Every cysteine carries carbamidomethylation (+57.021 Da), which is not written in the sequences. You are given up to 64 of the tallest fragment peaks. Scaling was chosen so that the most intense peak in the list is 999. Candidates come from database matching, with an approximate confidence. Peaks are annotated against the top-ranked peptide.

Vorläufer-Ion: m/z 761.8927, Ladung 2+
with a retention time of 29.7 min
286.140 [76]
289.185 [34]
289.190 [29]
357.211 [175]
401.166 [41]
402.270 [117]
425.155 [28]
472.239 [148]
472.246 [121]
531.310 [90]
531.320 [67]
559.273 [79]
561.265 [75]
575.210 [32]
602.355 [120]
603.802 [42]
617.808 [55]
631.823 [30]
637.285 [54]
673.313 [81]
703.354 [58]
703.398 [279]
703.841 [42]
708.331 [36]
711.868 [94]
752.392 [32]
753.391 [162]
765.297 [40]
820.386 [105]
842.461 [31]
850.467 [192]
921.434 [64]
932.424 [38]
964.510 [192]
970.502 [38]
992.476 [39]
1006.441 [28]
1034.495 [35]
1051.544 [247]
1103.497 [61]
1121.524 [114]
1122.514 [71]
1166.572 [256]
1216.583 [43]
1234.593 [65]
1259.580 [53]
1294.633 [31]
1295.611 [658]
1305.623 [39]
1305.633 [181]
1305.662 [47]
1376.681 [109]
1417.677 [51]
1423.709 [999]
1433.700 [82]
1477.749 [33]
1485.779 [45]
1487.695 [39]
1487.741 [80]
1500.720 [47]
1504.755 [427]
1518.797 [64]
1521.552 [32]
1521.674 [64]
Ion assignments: 289.19 = y3+ | 402.27 = y4+ | 531.31 = y5+ | 602.36 = y6+ | 703.40 = y7+ | 850.47 = y8+ | 964.51 = y9+ | 1051.54 = y10+ | 1166.57 = y11+ | 1295.61 = y12+ | 1423.71 = y13+ | 357.21 = b3+ | 472.24 = b4+ | 559.27 = b5+ | 673.31 = b6+ | 820.39 = b7+ | 921.43 = b8+ | 992.48 = b9+ | 1121.52 = b10+ | 561.27 = b10++ | 1234.59 = b11+ | 617.81 = b11++ | 1305.63 = b12+ | 1376.68 = b13+ | 703.35 = y13-H2O++ | 703.84 = y13-NH3++ | 1103.50 = b10-H2O+ | 1216.58 = b11-H2O+ | 753.39 = precursor-NH3++
Plausible peptides:
* VKEN[Deamidated]SNFTAELAAK, 0.99
Modifications: deamidation on N4; Precursor error: +2.2 ppm; Share of listed intensity explained: 70%; Bonds covered: 13 of 13

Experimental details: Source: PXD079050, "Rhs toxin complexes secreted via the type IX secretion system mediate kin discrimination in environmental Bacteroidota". Taxonomy: Chryseobacterium nematophagum. The sample: material: culture supernatant (secreted proteins); genotype: wild type; time: overnight culture; extract: TCA precipitation. Enzymatic digestion was performed using trypsin. The measurements were made on timsTOF HT.